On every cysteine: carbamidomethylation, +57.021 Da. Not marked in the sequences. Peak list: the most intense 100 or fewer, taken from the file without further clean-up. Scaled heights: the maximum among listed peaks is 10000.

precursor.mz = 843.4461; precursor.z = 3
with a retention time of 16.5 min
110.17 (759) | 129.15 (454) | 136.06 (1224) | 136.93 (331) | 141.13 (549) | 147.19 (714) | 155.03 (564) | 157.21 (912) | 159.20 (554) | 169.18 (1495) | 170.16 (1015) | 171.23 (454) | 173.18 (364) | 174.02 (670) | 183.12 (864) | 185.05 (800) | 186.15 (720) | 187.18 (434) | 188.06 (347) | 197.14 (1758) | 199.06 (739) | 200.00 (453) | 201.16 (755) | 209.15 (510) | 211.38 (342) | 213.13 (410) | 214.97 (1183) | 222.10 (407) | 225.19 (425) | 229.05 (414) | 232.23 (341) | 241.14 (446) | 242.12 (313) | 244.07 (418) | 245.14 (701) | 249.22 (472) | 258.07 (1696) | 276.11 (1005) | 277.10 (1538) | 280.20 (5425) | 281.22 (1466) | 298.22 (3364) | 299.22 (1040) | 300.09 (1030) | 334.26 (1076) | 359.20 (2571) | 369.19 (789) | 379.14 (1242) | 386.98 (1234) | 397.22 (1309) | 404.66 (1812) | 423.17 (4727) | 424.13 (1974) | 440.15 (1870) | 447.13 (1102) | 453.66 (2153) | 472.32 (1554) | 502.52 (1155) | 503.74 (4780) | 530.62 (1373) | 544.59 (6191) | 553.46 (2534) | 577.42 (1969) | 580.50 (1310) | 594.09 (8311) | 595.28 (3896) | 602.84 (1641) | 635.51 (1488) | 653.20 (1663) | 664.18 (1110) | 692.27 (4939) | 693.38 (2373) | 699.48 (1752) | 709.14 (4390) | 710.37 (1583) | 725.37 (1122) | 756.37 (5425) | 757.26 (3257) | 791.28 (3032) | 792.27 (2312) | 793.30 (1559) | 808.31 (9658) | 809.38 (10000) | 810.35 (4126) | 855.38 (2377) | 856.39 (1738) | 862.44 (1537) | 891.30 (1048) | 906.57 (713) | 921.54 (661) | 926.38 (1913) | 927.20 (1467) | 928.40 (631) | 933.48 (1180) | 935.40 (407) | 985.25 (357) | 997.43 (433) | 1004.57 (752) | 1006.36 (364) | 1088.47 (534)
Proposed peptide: ALCHLNVPVTVVLDAAVGYIM(+15.99)EK [99%]
Chemical formula: C113H186N28O33S2
Calculated mass: 2527.3179 Da
Precursor mass error: -0.5 ppm
Matched intensity: 33%
Bond coverage: 14 of 22
Assigned peaks:
ion	m/z
Imm-H	110.17
y1-H2O	129.15
Imm-Y	136.06
y1	147.19
b2	185.05
y2-H2O	258.07
y2	276.11
b5 2+	298.22
b7 2+	404.66
y3	423.17
b10 2+	553.46
b11 2+	602.84
b6-NH3	692.27
b6-NH3 M+1	693.38
b13 2+	709.14
y6	756.37
y6 M+1	757.26
b7	808.31
y7	855.38
y8	926.38
y9	997.43
b9	1004.57
b10-NH3	1088.47

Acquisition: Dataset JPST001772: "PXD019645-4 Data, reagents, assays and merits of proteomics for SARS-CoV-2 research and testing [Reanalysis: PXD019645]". Peptides were generated by digestion with trypsin. Run on Orbitrap Fusion Lumos. The fragment scans are low resolution (about ±0.5 m/z).